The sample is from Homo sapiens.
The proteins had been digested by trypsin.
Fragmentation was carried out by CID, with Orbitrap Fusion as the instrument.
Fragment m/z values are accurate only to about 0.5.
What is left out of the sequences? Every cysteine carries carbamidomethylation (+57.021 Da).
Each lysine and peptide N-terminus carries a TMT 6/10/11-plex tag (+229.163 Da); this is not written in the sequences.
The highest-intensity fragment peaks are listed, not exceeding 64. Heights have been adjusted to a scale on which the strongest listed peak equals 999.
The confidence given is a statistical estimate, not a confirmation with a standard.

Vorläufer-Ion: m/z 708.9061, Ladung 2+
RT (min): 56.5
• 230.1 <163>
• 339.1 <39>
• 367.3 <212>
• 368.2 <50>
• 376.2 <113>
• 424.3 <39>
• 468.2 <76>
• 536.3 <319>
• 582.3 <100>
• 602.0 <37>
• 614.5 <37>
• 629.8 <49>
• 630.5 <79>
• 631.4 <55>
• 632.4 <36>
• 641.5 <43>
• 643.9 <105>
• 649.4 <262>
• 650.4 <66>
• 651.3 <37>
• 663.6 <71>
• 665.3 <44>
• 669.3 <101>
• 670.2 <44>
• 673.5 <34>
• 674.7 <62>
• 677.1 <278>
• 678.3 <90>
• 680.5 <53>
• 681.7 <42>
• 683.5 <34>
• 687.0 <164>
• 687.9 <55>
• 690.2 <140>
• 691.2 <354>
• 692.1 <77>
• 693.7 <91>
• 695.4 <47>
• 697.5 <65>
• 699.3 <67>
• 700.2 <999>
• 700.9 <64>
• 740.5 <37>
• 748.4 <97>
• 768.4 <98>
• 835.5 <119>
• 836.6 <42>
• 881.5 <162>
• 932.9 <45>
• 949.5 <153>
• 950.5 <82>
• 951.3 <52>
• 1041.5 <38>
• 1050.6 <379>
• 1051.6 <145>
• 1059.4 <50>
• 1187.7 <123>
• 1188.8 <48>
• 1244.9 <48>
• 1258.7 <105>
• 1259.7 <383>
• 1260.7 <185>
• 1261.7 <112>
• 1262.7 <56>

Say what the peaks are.
700.2 p-H2O^2+, 1050.6 y7, 536.3 y2, 649.4 y3, 367.3 b1, 881.5 b6, 949.5 y6, 1051.6 y7 M+1, 835.5 y5, 376.2 y1, 669.3 b4, 582.3 b3, 768.4 b5, 748.4 y4, 950.5 y6 M+1, 468.2 b2, 650.4 y3 M+1, 368.2 b1 M+1, 670.2 b4 M+1, 836.6 y5 M+1, 1041.5 b7, 740.5 a5

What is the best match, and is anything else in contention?
HTNSVICK
Est. probability: 0.99